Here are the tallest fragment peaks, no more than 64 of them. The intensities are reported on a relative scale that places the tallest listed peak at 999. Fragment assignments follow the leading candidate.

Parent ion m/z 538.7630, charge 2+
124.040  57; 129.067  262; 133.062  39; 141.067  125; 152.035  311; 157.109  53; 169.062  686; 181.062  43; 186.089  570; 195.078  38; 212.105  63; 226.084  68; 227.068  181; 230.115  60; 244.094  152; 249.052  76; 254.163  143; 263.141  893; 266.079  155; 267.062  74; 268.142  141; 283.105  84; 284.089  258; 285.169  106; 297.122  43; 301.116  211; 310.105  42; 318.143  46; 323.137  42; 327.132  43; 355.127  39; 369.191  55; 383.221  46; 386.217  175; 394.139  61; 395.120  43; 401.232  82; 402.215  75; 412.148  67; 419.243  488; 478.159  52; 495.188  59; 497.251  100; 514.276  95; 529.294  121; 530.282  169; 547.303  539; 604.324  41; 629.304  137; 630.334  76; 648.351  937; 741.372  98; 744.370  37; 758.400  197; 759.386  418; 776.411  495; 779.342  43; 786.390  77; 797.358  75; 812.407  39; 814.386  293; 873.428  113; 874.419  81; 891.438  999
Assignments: y2 +PF = 263.141, y3 +R = 419.243, y4 +Q = 547.303, y5 +T = 648.351, y6 +Q = 776.411, y7 +N(deam) = 891.438, b2 +GQ = 186.089, b3 +N(deam) = 301.116, b7 = 814.386, y3-H2O = 401.232, y3-NH3 = 402.215, y4-H2O = 529.294, y5-H2O = 630.334, y6-H2O = 758.400, y6-NH3 = 759.386, y7-H2O = 873.428, y7-NH3 = 874.419, b2-NH3 = 169.062, b3-H2O = 283.105, b3-NH3 = 284.089, b4-NH3 = 412.148, b7-NH3 = 797.358, a7 = 786.390, int QT-H2O = 212.105, int QT = 230.115, int QN(deam) = 244.094, int RP = 254.163, int QR = 285.169, int TQR = 386.217, int QTQR = 514.276
Match: GQN(deam)QTQRPF
P(correct): 0.99
Modifications: deamidation on N3 | Mass error: +6.3 ppm | Matched intensity: 75% | Organism: Homo sapiens

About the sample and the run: The biological source of the sample is Homo sapiens. Fragmentation method: HCD.